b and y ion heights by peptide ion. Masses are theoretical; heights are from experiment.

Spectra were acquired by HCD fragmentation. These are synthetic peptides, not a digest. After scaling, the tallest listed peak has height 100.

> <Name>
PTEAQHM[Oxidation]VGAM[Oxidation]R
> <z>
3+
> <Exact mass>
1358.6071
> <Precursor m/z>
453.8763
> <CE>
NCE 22
        #        mz      Int. annotation
        1    199.11        25        b2
        2    328.15         8        b3
        3    332.66        23     b6^2+
        4    348.66        10     y6^2+
        5    406.17        45     b7^2+
        6    417.19         8     y7^2+
        7    450.21        28        y4
        8    455.71        22     b8^2+
        9    516.74        15     y9^2+
       10    527.25         8        b5
       11    549.28        37        y5
       12    581.26        78    y10^2+
       13    631.78       100    y11^2+
       14    664.30         8        b6
       15    696.32        15        y6
//

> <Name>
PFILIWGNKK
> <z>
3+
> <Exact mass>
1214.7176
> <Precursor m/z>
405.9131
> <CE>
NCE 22
        #        mz      Int. annotation
        1    245.13        22        b2
        2    316.68        51     y5^2+
        3    358.21        62        b3
        4    373.22        14     y6^2+
        5    446.27        60        y4
        6    471.30       100        b4
        7    486.31        43     y8^2+
        8    559.84        71     y9^2+
        9    584.38        30        b5
       10    632.35        90        y5
       11    745.44        16        y6
//

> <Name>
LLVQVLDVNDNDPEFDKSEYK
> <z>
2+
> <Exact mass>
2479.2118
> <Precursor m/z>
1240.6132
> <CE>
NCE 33
        #        mz      Int. annotation
        1    227.18        51        b2
        2    310.18        14        y2
        3    326.24        21        b3
        4    439.22         8        y3
        5    454.30        37        b4
        6    526.25        11        y4
        7    553.37        22        b5
        8    654.35        20        y5
        9    769.37        13        y6
       10    781.48         9        b7
       11    916.44        12        y7
       12   1142.54       100        y9
       13   1257.56         8       y10
       14   1371.61         6       y11
       15   1699.74         7       y14
       16   1814.77        10       y15
       17   1927.86         8       y16
//

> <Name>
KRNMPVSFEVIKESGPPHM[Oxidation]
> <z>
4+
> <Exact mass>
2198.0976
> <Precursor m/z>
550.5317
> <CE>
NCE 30
        #        mz      Int. annotation
        1    166.05       100        y1
        2    265.65         3     b4^2+
        3    303.11         4        y2
        4    314.17        14     b5^2+
        5    363.71        27     b6^2+
        6    399.25         2        b3
        7    400.16         7        y3
        8    407.22         5     b7^2+
        9    449.71         7     y8^2+
       10    462.90         4    y12^3+
       11    480.76         4     b8^2+
       12    497.22        12        y4
       13    506.25         7     y9^2+
       14    520.29         6    b13^3+
       15    530.29        16        b4
       16    545.28        24     b9^2+
       17    549.30         4    b14^3+
       18    554.24        11        y5
       19    555.78        12    y10^2+
       20    557.28         4    y15^3+
       21    568.30         5    b15^3+
       22    594.81        21    b10^2+
       23    620.31        20    y11^2+
       24    641.27        13        y6
       25    651.36        15    b11^2+
       26    678.69         4    b18^3+
       27    693.84        12    y12^2+
       28    726.41         9        b6
       29    737.36        37    y13^2+
       30    770.31        11        y7
       31    786.89         4    y14^2+
       32    835.42         4    y15^2+
       33    851.95         3    b15^2+
       34    898.41         7        y8
       35    900.48         2    b16^2+
//

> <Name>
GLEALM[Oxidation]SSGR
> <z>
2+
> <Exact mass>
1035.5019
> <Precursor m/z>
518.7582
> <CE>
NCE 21
        #        mz      Int. annotation
        1    171.11        98        b2
        2    232.14        21        y2
        3    300.16        55        b3
        4    371.19        57        b4
        5    406.20        70        y4
        6    433.71        79     y8^2+
        7    484.28        24        b5
        8    490.25        27     y9^2+
        9    553.24        89        y5
       10    631.31        63        b6
       11    666.32       100        y6
       12    737.36        88        y7
       13    866.40        55        y8
//

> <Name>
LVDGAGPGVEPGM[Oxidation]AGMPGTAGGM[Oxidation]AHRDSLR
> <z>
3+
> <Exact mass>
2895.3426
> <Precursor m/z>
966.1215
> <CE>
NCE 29
        #        mz      Int. annotation
        1    175.12         6        y1
        2    213.16        10        b2
        3    328.19         4        b3
        4    375.24        15        y3
        5    385.21         3        b4
        6    456.25         6        b5
        7    513.27         5        b6
        8    667.34         7        b8
        9    721.35        25    y14^2+
       10    766.41         8        b9
       11    815.38        13    y16^2+
       12    850.90        11    y17^2+
       13    952.93         7    y19^2+
       14   1001.46       100    y20^2+
       15   1065.98        40    y21^2+
       16   1115.51         5    y22^2+
       17   1115.54         5       y10
       18   1144.02         5    y23^2+
       19   1192.55        32    y24^2+
       20   1221.06        26    y25^2+
       21   1285.09         5    y27^2+
       22   1342.60        13    y28^2+
//

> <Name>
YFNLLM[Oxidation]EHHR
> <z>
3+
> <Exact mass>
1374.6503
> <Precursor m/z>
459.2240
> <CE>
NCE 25
        #        mz      Int. annotation
        1    175.12         7        y1
        2    225.12         1     y3^2+
        3    289.64         1     y4^2+
        4    311.14        13        b2
        5    312.18         7        y2
        6    363.16         4     y5^2+
        7    419.70        18     y6^2+
        8    425.18         3        b3
        9    449.24         5        y3
       10    476.25        18     y7^2+
       11    533.27       100     y8^2+
       12    538.27         1        b4
       13    578.28         5        y4
       14    606.80        53     y9^2+
       15    651.35         1        b5
       16    725.31         8        y5
       17    838.40         8        y6
       18    951.48         1        y7
       19   1065.53         1        y8
//